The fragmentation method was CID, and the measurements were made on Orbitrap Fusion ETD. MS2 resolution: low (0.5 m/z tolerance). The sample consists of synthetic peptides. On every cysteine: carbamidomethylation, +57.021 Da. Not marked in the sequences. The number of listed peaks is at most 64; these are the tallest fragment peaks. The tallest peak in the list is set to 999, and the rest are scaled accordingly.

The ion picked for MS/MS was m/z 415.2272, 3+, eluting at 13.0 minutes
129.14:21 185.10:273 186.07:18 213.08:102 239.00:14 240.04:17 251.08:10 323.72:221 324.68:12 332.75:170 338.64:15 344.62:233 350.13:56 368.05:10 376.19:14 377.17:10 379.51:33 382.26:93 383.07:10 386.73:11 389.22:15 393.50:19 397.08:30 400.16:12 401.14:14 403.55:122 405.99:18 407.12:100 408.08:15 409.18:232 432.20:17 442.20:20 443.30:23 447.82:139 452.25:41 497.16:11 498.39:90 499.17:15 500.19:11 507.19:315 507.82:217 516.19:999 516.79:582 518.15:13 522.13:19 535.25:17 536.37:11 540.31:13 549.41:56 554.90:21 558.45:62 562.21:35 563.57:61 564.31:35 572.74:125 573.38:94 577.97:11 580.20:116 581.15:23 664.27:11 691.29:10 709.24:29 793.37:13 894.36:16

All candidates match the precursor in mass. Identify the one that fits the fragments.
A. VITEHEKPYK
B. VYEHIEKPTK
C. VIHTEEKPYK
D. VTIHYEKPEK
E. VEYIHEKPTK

C. The number of matched b and y ions is 12 for A, 3 for B, 15 for C, 6 for D and 4 for E.

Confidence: 0.99
Interpreted peaks:
mz,ion
129.14,y1-H2O
185.10,a2
213.08,b2
323.72,y5-H2O^2
332.75,y5^2
344.62,y8^3
350.13,b3
382.26,y9^3
397.08,y6^2
407.12,y3
408.08,y3 13C
409.18,p-H2O^3
447.82,y7^2
507.19,y8-H2O^2
516.19,y8^2
549.41,b9^2
562.21,b5-H2O
572.74,y9^2
580.20,b5
581.15,b5 13C
709.24,b6